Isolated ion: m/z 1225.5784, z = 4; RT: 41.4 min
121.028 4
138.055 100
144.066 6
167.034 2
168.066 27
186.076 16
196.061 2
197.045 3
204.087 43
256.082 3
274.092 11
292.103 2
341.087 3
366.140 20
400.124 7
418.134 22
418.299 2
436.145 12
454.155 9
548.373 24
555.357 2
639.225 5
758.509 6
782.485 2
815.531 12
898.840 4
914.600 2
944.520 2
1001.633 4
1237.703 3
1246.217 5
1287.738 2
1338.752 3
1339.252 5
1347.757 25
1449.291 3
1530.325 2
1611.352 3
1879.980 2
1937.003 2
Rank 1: (tmtpro)-LHINHNNLTESVGPLPK(tmtpro) carrying about 2408 Da of N-glycan of unsettled composition, probability 90%
Measured neutral mass: 4898.284 Da
Peak annotations: {"138.055": "HexNAc fragment oxonium", "144.066": "HexNAc fragment oxonium", "168.066": "HexNAc-2H2O oxonium", "186.076": "HexNAc-H2O oxonium", "204.087": "HexNAc oxonium", "274.092": "NeuAc-H2O oxonium", "292.103": "NeuAc oxonium", "366.140": "HexHexNAc oxonium", "418.299": "b1", "548.373": "y2", "555.357": "b2", "758.509": "y4", "782.485": "b4", "815.531": "y5", "898.840": "Y1^3", "914.600": "y6", "1001.633": "y7", "1246.217": "Y0^2", "1347.757": "Y1^2", "1449.291": "Y2^2", "1530.325": "Y3^2", "1611.352": "Y4^2"}

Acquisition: Sample organism: Homo sapiens. enzyme=trypsin. Instrument = Orbitrap Ascend; fragmentation = HCD.